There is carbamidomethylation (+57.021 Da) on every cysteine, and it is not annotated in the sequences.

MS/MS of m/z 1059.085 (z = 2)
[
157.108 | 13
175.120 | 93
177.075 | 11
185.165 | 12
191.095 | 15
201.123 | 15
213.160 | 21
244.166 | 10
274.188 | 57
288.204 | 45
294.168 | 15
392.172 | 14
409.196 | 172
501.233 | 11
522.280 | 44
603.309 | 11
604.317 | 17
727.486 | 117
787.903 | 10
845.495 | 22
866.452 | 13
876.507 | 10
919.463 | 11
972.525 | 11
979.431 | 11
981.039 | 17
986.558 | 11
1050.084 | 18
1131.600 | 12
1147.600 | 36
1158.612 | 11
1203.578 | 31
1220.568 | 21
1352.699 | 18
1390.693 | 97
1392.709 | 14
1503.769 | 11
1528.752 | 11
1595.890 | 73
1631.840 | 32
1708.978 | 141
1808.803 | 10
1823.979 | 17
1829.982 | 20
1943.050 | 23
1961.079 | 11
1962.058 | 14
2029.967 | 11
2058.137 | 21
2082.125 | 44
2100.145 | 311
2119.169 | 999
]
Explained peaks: 157.108 y1-H2O, 175.120 y1, 288.204 y2, 294.168 b2, 392.172 b3-NH3, 409.196 b3, 522.280 b4, 727.486 y7, 787.903 b14++, 919.463 b7, 972.525 y18-NH3++, 981.039 y18++, 986.558 y10, 1050.084 prec-H2O++, 1131.600 b9, 1390.693 b12, 1503.769 b13, 1595.890 y15, 1631.840 b15, 1708.978 y16, 1823.979 y17, 1829.982 b17, 1943.050 b18, 1961.079 y18
Candidates:
1. RHDLPYHVIGSDLAGVVLR: confident
Formula: C95H153N29O26 | Share of listed intensity explained: 37% | Bond coverage: 12 of 18 | Neutral mass: 2116.155 Da | Order not shown by the fragments: P5-H7, V8-I9, G10-D12

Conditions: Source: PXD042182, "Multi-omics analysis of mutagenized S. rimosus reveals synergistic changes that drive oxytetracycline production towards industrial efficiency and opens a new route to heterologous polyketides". Sample species: Streptomyces rimosus subsp. rimosus. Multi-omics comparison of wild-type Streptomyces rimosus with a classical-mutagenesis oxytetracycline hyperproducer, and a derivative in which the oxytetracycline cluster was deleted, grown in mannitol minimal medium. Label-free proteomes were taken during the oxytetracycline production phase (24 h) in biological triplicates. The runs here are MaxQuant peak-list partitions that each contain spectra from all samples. Sample details: material: cells. Peptides were generated by digestion with trypsin. The spectra were recorded on Q Exactive HF. Charge deconvolution was applied to those fragments whose charge was readable.